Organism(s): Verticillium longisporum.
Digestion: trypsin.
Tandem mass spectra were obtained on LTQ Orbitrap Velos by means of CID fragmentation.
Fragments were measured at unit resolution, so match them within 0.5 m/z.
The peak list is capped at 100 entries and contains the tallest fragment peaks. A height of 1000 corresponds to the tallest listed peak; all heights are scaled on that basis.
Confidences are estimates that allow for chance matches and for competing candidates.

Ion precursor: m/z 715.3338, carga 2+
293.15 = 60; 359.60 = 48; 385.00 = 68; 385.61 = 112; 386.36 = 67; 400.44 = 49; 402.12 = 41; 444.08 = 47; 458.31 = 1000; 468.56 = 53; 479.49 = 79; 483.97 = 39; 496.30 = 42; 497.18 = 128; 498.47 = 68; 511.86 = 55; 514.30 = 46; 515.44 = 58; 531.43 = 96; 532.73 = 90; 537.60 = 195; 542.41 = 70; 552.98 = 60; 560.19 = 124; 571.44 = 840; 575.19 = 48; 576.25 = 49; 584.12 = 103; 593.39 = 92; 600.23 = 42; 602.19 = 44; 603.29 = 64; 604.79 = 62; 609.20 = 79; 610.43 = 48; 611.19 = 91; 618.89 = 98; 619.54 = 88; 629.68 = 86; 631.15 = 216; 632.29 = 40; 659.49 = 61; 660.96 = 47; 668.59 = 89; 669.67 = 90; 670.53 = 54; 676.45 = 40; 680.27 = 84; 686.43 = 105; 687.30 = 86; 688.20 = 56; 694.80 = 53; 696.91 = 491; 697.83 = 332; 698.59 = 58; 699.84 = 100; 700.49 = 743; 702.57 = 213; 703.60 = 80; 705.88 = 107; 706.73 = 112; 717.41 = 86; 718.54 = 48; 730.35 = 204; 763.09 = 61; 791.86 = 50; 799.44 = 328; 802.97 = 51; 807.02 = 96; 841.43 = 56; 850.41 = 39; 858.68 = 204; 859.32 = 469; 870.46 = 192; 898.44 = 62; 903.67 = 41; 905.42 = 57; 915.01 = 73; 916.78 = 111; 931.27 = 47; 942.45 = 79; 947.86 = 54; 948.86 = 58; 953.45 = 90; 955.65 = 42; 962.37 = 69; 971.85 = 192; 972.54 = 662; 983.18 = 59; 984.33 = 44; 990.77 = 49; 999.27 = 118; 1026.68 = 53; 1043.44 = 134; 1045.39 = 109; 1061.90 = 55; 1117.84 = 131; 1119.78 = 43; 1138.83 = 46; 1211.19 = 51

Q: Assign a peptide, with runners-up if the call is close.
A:
  DEWEAVELPGER, probability 99%

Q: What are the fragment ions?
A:
458.31	y4
560.19	b4
571.44	y5
593.39	y10++
603.29	a5
631.15	b5
632.29	b5 isotope
700.49	y6
730.35	b6
799.44	y7
841.43	b7-H2O
859.32	b7
870.46	y8
972.54	b8

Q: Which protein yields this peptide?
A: CREG-like beta-barrel domain-containing protein (BN1723_014070, A0A0G4M126), residues 313 to 324; it is shared, with other genes numbering 1.

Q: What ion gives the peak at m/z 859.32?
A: m/z 859.32, ion b7, the first 7 residues (DEWEAVE), charge 1+.